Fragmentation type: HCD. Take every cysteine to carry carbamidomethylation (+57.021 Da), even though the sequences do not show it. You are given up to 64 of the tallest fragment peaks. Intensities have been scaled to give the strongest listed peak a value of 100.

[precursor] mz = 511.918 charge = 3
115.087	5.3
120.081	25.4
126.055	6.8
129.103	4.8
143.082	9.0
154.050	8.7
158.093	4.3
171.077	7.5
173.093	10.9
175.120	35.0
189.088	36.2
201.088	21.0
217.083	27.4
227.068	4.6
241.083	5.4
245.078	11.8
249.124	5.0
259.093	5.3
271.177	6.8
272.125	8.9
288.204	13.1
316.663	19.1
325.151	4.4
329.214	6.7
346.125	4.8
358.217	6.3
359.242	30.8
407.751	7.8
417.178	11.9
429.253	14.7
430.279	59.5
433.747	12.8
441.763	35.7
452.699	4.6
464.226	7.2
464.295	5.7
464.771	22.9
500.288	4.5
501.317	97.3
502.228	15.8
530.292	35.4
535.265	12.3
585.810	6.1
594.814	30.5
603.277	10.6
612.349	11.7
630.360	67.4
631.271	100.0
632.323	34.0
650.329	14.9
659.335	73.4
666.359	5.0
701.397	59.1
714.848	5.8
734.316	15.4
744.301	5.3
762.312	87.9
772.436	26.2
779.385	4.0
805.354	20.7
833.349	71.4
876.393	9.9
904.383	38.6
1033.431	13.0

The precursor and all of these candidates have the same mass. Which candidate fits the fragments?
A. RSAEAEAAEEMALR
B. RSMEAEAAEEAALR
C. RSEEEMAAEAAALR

Best fit: C
b and y ions with a match: 4 for A, 4 for B and 16 for C.

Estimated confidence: very high, 99%
Assigned peaks: 115.09: AA-28 internal | 143.08: AA internal | 158.09: y_1-17 | 173.09: AE-28 internal | 175.12: y_1 | 189.09: SE-28 internal | 201.09: AE internal | 217.08: SE internal | 241.08: EE-18 internal | 259.09: EE internal | 271.18: y_2-17 | 272.13: AAE internal | 288.20: y_2 | 346.13: SEE internal | 359.24: y_3 | 417.18: b_7^2 | 430.28: y_4 | 452.70: b_8^2 | 501.32: y_5 | 502.23: b_4 | 603.28: a_5 | 612.35: y_6-18 | 630.36: y_6 | 631.27: b_5 | 701.40: y_7 | 734.32: a_6 | 744.30: b_6-18 | 762.31: b_6 | 772.44: y_8 | 805.35: a_7 | 833.35: b_7 | 876.39: a_8 | 904.38: b_8 | 1033.43: b_9